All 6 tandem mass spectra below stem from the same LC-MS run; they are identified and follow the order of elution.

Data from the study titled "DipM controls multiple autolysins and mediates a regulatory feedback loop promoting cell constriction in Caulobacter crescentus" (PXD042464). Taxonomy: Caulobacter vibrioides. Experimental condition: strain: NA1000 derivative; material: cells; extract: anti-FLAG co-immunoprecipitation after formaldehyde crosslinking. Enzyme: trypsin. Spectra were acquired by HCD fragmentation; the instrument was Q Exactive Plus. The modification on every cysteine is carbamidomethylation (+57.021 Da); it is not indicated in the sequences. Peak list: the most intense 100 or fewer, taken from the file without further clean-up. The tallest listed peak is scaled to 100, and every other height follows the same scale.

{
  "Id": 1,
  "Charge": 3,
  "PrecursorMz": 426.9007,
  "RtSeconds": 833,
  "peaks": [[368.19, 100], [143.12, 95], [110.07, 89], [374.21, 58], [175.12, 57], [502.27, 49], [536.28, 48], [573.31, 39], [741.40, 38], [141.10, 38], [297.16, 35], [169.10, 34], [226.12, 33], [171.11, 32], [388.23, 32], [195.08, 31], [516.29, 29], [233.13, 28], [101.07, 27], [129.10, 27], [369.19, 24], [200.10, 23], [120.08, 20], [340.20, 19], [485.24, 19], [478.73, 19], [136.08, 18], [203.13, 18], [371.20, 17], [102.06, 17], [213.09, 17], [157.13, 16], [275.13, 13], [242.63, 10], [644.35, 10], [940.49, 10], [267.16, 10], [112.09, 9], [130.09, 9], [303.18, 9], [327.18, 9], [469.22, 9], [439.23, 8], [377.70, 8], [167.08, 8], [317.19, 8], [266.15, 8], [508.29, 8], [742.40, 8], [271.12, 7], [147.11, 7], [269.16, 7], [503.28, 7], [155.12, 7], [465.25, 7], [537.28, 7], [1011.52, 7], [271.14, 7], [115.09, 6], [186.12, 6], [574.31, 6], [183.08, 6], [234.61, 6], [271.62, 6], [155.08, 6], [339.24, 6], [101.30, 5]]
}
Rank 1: AVPAGAAPAAQAQR, probability 99%
Marked peaks:
  368.19 int PAAQ
  143.12 a2
  374.21 y3
  175.12 y1
  502.27 y4
  573.31 y5
  741.40 y7
  297.16 int PAGA
  226.12 int PAG
  171.11 b2
  101.07 imm(Q)
  369.19 int PAAQ 13C
  200.10 int AGA
  485.24 y4-NH3
  371.20 y7++
  644.35 y6
  940.49 y10
  112.09 imm(R-NH3)
  303.18 y2
  503.28 y4 13C
  465.25 int PAGAAP
  1011.52 y11
  574.31 y5 13C

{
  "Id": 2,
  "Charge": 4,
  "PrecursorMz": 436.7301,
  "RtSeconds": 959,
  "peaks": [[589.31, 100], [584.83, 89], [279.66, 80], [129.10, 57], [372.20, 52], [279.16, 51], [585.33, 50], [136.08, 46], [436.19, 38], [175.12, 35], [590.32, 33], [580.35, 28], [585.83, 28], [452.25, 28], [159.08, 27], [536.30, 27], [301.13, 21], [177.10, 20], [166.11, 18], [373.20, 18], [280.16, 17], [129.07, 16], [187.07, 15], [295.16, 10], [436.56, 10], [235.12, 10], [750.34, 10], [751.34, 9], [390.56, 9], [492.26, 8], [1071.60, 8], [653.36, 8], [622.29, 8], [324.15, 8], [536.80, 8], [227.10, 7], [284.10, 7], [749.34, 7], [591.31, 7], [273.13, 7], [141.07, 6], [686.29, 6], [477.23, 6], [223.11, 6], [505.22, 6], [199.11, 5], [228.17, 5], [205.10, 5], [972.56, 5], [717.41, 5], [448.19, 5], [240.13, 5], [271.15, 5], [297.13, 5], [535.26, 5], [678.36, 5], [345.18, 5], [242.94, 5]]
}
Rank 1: AGFYHPPEKKPSMVR, probability 99%
Marked peaks:
  589.31 y5
  584.83 y10++
  585.33 y10++ 13C
  136.08 imm(Y)
  175.12 y1
  590.32 y5 13C
  580.35 int PPEKK
  585.83 y10++ 13C2
  452.25 int PPEK
  536.30 y9++
  129.07 b2
  295.16 y5++
  492.26 y4
  1071.60 y9
  653.36 y11++
  536.80 y9++ 13C
  505.22 int GFYH
  717.41 y6

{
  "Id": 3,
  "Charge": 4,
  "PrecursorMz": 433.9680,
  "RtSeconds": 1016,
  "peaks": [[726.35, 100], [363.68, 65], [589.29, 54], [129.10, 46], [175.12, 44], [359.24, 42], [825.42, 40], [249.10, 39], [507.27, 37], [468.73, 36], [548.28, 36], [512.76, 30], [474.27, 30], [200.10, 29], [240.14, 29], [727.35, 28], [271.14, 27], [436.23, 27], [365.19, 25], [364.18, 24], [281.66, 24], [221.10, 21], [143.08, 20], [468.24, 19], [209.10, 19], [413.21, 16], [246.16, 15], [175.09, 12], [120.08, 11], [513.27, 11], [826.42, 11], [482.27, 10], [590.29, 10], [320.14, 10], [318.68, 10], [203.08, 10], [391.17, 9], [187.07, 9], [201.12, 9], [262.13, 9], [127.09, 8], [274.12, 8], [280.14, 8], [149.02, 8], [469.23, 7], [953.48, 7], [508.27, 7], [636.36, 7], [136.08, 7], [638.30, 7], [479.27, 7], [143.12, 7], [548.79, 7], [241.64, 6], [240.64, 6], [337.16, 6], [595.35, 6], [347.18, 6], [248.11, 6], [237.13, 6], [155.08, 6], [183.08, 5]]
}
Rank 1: VQHAAMAAQVHDDIAR, probability 99%
Marked peaks:
  726.35 y6
  363.68 y6++
  589.29 y5
  175.12 y1
  359.24 y3
  825.42 y7
  507.27 b5
  468.73 y8-NH3++
  548.28 y10++
  512.76 y9++
  474.27 y4
  200.10 int AQ
  727.35 y6 13C
  271.14 int AAQ
  436.23 b4
  365.19 b3
  364.18 y6++ 13C
  143.08 int AA
  468.24 y8-H2O++
  209.10 int HA
  413.21 y7++
  246.16 y2
  175.09 int AM-CO
  513.27 y9++ 13C
  826.42 y7 13C
  590.29 y5 13C
  203.08 int AM
  274.12 int AAM
  280.14 int HAA
  469.23 y8-NH3++ 13C
  953.48 y8
  508.27 b5 13C
  638.30 b6
  479.27 a5
  548.79 y10++ 13C
  337.16 int QHA
  347.18 b3-H2O
  237.13 int VH

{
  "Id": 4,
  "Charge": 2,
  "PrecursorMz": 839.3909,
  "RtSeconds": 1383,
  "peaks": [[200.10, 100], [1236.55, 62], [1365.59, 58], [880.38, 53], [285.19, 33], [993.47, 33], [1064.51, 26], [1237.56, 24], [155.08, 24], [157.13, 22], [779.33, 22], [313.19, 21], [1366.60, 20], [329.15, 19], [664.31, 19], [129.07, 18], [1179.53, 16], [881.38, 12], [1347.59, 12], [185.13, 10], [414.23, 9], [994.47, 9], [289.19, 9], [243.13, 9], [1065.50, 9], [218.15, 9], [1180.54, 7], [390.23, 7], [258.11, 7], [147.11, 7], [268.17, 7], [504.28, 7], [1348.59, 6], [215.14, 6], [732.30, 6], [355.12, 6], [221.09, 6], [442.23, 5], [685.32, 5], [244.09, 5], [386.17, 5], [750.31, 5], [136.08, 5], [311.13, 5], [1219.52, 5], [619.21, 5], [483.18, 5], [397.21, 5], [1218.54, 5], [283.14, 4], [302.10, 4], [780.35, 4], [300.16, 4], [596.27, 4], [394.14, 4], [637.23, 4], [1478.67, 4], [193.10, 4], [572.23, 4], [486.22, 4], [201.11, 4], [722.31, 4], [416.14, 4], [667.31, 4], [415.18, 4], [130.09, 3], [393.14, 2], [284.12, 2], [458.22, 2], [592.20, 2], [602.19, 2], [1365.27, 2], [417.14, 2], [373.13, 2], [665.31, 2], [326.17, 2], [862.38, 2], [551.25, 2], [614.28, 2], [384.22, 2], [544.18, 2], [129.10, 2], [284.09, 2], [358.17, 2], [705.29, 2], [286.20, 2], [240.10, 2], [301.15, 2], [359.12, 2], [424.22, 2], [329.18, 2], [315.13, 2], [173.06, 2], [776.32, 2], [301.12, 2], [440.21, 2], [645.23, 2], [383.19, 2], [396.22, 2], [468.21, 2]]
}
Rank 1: GAAIEGDALTDCNTAAK, probability 99%
Marked peaks:
  200.10 b3
  1236.55 y12
  1365.59 y13
  880.38 y8
  285.19 a4
  993.47 y9
  1064.51 y10
  1237.56 y12 13C
  157.13 int AI-CO
  779.33 y7
  313.19 b4
  1366.60 y13 13C
  664.31 y6
  129.07 b2
  1179.53 y11
  881.38 y8 13C
  1347.59 y13-H2O
  185.13 int AI
  414.23 a5
  994.47 y9 13C
  289.19 y3
  243.13 int IE
  1065.50 y10 13C
  218.15 y2
  1180.54 y11 13C
  390.23 y4
  147.11 y1
  504.28 y5
  1348.59 y13-H2O 13C
  215.14 int LT
  442.23 b5
  685.32 b8
  244.09 int GDA
  1219.52 y12-NH3
  1218.54 y12-H2O
  302.10 int EGD
  300.16 int IEG
  596.27 b7-H2O
  1478.67 y14
  201.11 b3 13C
  667.31 b8-H2O
  415.18 int IEGD
  130.09 y1-NH3
  373.13 int EGDA
  665.31 y6 13C
  614.28 b7
  129.10 y1-H2O
  284.09 int EGD-H2O
  358.17 int NTAA
  286.20 a4 13C
  424.22 b5-H2O
  173.06 int GD

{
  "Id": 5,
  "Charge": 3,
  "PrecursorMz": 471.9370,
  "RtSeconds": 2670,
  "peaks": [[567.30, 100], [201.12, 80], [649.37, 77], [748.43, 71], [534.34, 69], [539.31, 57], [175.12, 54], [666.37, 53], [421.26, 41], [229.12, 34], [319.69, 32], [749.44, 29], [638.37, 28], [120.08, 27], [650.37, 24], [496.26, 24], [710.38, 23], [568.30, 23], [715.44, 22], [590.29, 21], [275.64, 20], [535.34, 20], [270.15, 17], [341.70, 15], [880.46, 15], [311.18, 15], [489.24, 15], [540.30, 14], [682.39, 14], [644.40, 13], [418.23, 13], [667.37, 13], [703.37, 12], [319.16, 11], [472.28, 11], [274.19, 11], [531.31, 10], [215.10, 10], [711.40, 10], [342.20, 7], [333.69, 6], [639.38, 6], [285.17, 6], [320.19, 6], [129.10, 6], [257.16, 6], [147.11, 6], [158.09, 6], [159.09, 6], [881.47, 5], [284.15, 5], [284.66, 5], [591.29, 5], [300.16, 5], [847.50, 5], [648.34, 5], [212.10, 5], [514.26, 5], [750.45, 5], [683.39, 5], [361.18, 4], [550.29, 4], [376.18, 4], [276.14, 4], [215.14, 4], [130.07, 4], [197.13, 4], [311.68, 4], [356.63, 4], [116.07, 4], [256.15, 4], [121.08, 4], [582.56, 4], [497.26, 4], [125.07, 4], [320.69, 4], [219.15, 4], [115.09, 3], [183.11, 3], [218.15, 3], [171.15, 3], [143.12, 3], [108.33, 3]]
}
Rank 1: AGRPNAVVDLFVR, probability 99%
Marked peaks:
  567.30 b6
  649.37 y5
  748.43 y6
  534.34 y4
  539.31 a6
  175.12 y1
  666.37 b7
  421.26 y3
  749.44 y6 13C
  638.37 a7
  120.08 imm(F)
  650.37 y5 13C
  496.26 b5
  568.30 b6 13C
  275.64 b6-NH3++
  535.34 y4 13C
  880.46 b9
  667.37 b7 13C
  274.19 y2
  215.10 int VD
  333.69 b7++
  639.38 a7 13C
  285.17 b3
  257.16 y2-NH3
  158.09 y1-NH3
  881.47 b9 13C
  284.15 b6++
  847.50 y7
  212.10 int PN
  376.18 int DLF
  121.08 imm(F) 13C
  497.26 b5 13C
Apparently also in the isolation window: DLALLVGDK [z=2] - y1 147.11, b2 229.12, b3 300.16, y3 319.16, y4 418.23, y5 531.31, y6 644.40, y7 715.44

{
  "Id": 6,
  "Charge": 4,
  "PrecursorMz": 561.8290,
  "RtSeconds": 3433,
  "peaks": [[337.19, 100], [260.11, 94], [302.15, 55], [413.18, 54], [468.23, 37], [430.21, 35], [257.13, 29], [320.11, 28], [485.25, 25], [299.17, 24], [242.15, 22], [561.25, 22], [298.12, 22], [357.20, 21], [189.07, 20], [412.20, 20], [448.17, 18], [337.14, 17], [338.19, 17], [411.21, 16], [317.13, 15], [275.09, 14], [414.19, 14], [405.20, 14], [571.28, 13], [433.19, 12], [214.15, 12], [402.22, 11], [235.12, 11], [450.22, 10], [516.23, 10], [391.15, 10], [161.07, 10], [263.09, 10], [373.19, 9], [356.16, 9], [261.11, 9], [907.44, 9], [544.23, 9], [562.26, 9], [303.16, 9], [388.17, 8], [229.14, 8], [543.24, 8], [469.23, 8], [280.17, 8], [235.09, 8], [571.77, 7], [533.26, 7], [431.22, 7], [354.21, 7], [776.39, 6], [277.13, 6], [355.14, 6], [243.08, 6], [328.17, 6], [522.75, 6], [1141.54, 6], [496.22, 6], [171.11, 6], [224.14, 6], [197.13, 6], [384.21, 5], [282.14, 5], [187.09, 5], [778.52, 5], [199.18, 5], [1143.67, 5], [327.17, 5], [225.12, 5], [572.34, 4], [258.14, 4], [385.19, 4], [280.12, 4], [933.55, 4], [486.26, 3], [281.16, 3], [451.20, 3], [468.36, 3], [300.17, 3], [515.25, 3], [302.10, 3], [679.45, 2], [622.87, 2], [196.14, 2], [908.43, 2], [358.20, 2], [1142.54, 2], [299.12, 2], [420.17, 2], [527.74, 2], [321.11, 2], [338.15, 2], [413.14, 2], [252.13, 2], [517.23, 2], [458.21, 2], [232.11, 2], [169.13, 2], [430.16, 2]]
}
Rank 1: LLKLPNVVLLPHMGSATVEGR, probability 90%
Marked peaks:
  571.28 y11++
  907.44 y9
  571.77 y11++ 13C
  776.39 y8
  522.75 y10++
  1141.54 y11
  778.52 b7
  199.18 a2
  933.55 b18-H2O++
  468.36 b4
  679.45 b6
  908.43 y9 13C
  1142.54 y11 13C
  169.13 b3-H2O++